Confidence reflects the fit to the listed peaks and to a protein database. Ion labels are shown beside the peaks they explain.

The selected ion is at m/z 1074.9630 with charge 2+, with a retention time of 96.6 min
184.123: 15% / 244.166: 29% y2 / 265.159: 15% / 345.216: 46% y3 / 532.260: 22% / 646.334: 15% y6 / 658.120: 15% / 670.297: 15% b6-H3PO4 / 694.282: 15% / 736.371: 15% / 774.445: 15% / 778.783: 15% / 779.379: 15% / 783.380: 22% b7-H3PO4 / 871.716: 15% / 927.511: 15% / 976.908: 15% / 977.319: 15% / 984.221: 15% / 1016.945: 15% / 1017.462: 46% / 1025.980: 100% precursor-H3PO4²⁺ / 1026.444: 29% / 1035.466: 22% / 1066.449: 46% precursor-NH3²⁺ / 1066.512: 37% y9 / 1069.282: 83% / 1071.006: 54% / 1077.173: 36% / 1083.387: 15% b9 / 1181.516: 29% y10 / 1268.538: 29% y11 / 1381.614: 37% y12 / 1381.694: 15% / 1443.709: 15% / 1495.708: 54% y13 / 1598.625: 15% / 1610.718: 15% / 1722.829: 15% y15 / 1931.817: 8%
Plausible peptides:
1) C[Carbamidomethyl]VS[Phospho]LNNLSDYEQTAETPK (99%)
Modified residues: carbamidomethylation on C1 and phosphorylation on S3 | Error: +1.5 ppm | Share of listed intensity explained: 46% | Bonds covered: 9 of 17 | Order not shown by the fragments: C1-S3, L4-N5, Y10-Q12, T13-E15, P17-K18

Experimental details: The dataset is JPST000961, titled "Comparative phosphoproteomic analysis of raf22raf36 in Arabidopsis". Source organism: Arabidopsis thaliana. Proteins were digested with trypsin. Mass spectrometer: TripleTOF 5600.